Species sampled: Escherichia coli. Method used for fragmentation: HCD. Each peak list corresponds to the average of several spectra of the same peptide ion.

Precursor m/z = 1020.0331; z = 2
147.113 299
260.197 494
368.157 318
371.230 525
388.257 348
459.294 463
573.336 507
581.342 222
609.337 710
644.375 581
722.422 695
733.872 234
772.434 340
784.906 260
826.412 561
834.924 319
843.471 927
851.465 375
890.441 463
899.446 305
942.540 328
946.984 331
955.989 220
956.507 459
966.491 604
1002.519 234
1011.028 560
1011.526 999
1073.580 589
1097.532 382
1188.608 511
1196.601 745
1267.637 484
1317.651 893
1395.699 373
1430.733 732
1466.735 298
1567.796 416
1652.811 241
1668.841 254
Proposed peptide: KIETHLEDMVAQANAQLK
Confidence: 99%
Chemical formula: C87H147N25O29S | Calculated monoisotopic mass: 2038.0517 Da | Explained intensity: 94% | Bond coverage: 17 of 17 | From protein: Protein YdgA (ydgA, P77804) | Position in protein: 28-45 | Order taken from the database: none
Fragment assignments:
y1	147.113
y2	260.197
int. ETH	368.157
b3	371.230
y3	388.257
y4	459.294
y5	573.336
a5	581.342
b5	609.337
y6	644.375
b6	722.422
b13 2+	733.872
y7	772.434
b15 2+	826.412
y15 2+	834.924
y8	843.471
b7	851.465
b16 2+	890.441
y16 2+	899.446
y9	942.540
b17 2+	946.984
y17 2+	955.989
b8	966.491
prec-H2O 2+	1011.028
prec-NH3 2+	1011.526
y10	1073.580
b9	1097.532
y11	1188.608
b10	1196.601
b11	1267.637
y12	1317.651
b12	1395.699
y13	1430.733
b13	1466.735
y14	1567.796
y15	1668.841